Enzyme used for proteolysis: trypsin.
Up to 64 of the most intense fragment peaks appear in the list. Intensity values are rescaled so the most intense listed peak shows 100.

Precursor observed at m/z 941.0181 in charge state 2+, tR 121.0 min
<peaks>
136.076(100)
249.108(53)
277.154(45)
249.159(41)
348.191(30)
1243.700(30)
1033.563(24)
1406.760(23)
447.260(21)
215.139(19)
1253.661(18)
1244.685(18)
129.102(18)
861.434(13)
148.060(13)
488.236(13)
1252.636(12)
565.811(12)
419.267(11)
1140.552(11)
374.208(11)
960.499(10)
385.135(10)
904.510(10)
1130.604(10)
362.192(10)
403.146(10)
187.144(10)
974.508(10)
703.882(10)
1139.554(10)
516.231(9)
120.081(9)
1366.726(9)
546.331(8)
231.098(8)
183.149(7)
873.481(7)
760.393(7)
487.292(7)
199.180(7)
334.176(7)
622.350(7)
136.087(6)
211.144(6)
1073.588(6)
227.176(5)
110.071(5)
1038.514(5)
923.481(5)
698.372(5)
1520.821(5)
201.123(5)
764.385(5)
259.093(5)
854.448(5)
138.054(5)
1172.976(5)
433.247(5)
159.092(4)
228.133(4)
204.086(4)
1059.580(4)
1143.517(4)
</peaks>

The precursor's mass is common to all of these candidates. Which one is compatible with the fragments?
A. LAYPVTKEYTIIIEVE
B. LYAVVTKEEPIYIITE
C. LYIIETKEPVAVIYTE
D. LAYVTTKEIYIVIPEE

B fits best.

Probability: 99%
Ion assignments:
136.08 → imm(Y)
249.11 → y2
277.15 → b2
249.16 → a2
348.19 → b3
1243.70 → b11
1033.56 → b9
1406.76 → b12
447.26 → b4
215.14 → int(IT)
148.06 → y1
488.24 → int(TKEE)
565.81 → b10²⁺
419.27 → a4
374.21 → int(PIY)
904.51 → b8
1130.60 → b10
362.19 → y3
187.14 → int(IT-CO)
703.88 → b12²⁺
546.33 → b5
231.10 → y2-H2O
183.15 → int(PI-CO)
487.29 → int(PIYI)
199.18 → int(II-CO)
334.18 → int(YAV)
622.35 → b11²⁺
211.14 → int(PI)
227.18 → int(II)
201.12 → int(VT)
259.09 → int(EE)
433.25 → int(YAVV)